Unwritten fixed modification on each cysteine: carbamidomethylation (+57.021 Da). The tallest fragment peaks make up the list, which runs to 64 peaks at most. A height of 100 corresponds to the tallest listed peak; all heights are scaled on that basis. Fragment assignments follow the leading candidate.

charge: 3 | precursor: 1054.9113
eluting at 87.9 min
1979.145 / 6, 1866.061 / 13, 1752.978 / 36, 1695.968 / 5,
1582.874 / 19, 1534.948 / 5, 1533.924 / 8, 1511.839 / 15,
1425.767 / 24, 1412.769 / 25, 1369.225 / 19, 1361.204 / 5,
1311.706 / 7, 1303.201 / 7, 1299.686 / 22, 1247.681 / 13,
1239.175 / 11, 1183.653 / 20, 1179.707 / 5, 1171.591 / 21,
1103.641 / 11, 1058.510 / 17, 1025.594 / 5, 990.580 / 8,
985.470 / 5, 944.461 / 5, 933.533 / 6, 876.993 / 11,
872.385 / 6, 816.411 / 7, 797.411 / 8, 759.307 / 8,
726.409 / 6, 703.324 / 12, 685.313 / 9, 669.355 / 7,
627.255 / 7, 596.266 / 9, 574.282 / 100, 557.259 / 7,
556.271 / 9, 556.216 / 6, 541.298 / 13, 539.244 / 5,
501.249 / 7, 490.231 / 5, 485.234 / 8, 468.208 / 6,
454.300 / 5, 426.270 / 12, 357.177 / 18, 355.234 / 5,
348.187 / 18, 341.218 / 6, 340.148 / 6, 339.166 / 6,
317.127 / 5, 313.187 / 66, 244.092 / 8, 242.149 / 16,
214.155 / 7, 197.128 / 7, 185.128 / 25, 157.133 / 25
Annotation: 348.19 (y(3)), 574.28 (y(5)), 703.32 (y(6)), 816.41 (y(7)), 944.46 (y(8)), 1058.51 (y(9)), 1171.59 (y(10)), 1299.69 (y(11)), 1412.77 (y(12)), 1511.84 (y(13)), 1582.87 (y(14)), 1695.97 (y(15)), 1752.98 (y(16)), 876.99 (y(16)^2+), 1866.06 (y(17)), 933.53 (y(17)^2+), 1979.15 (y(18)), 1025.59 (y(19)^2+), 1103.64 (y(21)^2+), 1183.65 (y(22)^2+), 1247.68 (y(23)^2+), 1311.71 (y(24)^2+), 1369.23 (y(25)^2+), 1425.77 (y(26)^2+), 185.13 (b(2)), 313.19 (b(3)), 426.27 (b(4)), 541.30 (b(5)), 669.36 (b(6)), 797.41 (b(7)), 556.27 (y(5)-H2O), 557.26 (y(5)-NH3), 685.31 (y(6)-H2O), 1239.18 (y(23)-NH3^2+), 1303.20 (y(24)-NH3^2+), 157.13 (a(2)), 214.16 (internal LQ-CO), 242.15 (internal LQ), 244.09 (internal DQ), 317.13 (internal CVG), 341.22 (internal VGAL), 355.23 (internal LQL), 357.18 (internal QLD), 485.23 (internal QLDQ)
Peptide: ALQLDQQCVGALIGLAVLKLNQLEPESNK
Conf.: 99%
Elemental formula: C138H236N38O44S
Theoretical neutral mass: 3161.7118 Da
Precursor mass error: +0.1 ppm
Explained intensity: 85%
Backbone bonds with an ion: 23 of 28
Taxon: Drosophila melanogaster
Precursor neutral mass: 3161.712 Da

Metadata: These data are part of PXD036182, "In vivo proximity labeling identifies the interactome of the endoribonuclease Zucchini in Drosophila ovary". Sampled organism(s): Drosophila melanogaster. Recorded for this sample: material: ovary; genotype: transgenic Zucchini-TurboID; treatment: bait: Zucchini-TurboID; extract: streptavidin-enriched biotinylated peptides. Cleaved with trypsin. Acquired on Orbitrap Eclipse with HCD.